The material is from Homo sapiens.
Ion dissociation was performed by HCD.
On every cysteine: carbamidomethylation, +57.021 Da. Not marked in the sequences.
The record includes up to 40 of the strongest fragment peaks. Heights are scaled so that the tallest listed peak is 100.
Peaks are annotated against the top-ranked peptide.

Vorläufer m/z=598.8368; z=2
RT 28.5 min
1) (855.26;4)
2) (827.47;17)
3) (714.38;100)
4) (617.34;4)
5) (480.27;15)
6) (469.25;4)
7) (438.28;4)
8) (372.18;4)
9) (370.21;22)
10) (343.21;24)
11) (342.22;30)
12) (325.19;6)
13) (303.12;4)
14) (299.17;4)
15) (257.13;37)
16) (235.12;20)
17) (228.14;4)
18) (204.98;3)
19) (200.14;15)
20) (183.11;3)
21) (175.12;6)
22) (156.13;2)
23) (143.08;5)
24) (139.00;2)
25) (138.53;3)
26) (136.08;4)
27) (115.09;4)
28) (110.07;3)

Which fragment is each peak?
y1	175.12
y3	343.21
y4	480.27
y6	714.38
y7	827.47
b2	143.08
b3	257.13
b4	370.21
a2	115.09
a4	342.22
int(NI-CO)	200.14
int(NI)	228.14
int(PH)	235.12
int(ANI)	299.17
int(PHH)	372.18
imm(H)	110.07

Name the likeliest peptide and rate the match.
AANILPHHPAR 99%

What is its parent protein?
Acid-sensing ion channel 1 (ASIC1, P78348), residues 510 to 520.

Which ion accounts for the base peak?
The peak at m/z 714.38 is y6: the last 6 residues (PHHPAR), charge 1+.

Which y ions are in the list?
y1, y3, y4, y6 and y7.

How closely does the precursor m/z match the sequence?
The error is +1.4 ppm, given a calculated m/z of 598.8360.